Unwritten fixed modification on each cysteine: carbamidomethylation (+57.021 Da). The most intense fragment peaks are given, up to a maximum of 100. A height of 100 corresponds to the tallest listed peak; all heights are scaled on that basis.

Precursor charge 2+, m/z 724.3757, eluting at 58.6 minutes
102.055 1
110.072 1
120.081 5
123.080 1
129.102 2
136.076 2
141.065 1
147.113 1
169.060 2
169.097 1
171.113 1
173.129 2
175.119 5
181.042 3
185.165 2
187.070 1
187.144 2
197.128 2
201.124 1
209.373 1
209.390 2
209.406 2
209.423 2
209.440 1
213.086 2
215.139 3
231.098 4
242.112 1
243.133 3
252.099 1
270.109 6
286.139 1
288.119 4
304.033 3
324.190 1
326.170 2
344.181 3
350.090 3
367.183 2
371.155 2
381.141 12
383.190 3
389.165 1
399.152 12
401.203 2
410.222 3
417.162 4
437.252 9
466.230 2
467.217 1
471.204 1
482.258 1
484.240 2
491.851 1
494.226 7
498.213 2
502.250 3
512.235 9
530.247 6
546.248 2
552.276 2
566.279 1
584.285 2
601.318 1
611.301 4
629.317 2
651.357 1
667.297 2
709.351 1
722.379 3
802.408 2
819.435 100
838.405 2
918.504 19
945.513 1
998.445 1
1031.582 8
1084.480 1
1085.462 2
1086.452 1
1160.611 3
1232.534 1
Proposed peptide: EGTELVPAVDYVR - 99%
Modified residues: none
Elemental formula: C64H102N16O22
Mass error: +1.0 ppm
Backbone bonds with an ion: 10 of 12
Species: Toxoplasma gondii
Neutral mass: 1446.737 Da
Residues the ladder does not order: E1-G2, Y11-V12
Fragment annotation: a1 102.06 | imm. Y 136.08 | b2-18 169.06 | internal PA 169.10 | internal AV 171.11 | y1 175.12 | b2 187.07 | internal VP 197.13 | internal TE-18 213.09 | internal EL-28 215.14 | internal TE 231.10 | internal EL 243.13 | b3-18 270.11 | internal AVD 286.14 | b3 288.12 | internal TEL-18 326.17 | internal TEL 344.18 | internal PAVD 383.19 | a4 389.17 | b4-18 399.15 | internal GTEL 401.20 | y7^2 410.22 | b4 417.16 | y3 437.25 | a5 502.25 | b5-18 512.24 | b5 530.25 | y4 552.28 | a6 601.32 | b6-18 611.30 | b6 629.32 | y5 651.36 | y6 722.38 | y7-17 802.41 | y7 819.44 | y8 918.50 | y9 1031.58 | y10 1160.61

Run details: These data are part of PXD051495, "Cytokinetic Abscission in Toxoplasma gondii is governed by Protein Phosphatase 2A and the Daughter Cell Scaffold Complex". The sample derives from Toxoplasma gondii. The peptides result from digestion with trypsin. MS instrument: Q Exactive HF.